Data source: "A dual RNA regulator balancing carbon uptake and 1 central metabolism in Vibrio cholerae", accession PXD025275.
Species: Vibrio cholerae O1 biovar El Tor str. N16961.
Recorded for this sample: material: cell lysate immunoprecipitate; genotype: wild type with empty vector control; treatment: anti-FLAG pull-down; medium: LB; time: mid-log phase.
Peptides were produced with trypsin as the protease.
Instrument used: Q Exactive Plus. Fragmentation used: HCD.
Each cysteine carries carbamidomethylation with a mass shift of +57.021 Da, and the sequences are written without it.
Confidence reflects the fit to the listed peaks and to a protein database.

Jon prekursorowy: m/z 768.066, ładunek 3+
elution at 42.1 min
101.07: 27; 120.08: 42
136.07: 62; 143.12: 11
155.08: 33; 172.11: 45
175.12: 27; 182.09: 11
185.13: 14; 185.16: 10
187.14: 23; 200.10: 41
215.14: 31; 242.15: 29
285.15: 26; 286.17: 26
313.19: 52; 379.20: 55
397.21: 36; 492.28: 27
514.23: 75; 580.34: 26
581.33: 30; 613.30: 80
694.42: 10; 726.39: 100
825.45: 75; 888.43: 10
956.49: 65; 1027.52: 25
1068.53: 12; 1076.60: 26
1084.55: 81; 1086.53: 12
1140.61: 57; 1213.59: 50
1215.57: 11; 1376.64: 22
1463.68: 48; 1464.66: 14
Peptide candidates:
1. QALTLALQSYEGAMVIVSHDR (0.99)
Share of listed intensity explained: 76% | Bonds covered: 14 of 20 | Observed mass: 2301.176 Da
Matched peaks: y1 = 175.12, y4 = 514.23, y5 = 613.30, y6 = 726.39, y7 = 825.45, y8 = 956.49, y9 = 1027.52, y10 = 1084.55, y11 = 1213.59, y12 = 1376.64, y13 = 1463.68, y16^2+ = 888.43, b2 = 200.10, b3 = 313.19, b2-18 = 182.09, b4-17 = 397.21, b6-18 = 580.34, b6-17 = 581.33, a1 = 101.07, a2 = 172.11, int AL = 185.13, int LT-28 = 187.14, int LT = 215.14, int LQ = 242.15, int ALT = 286.17, imm Y = 136.07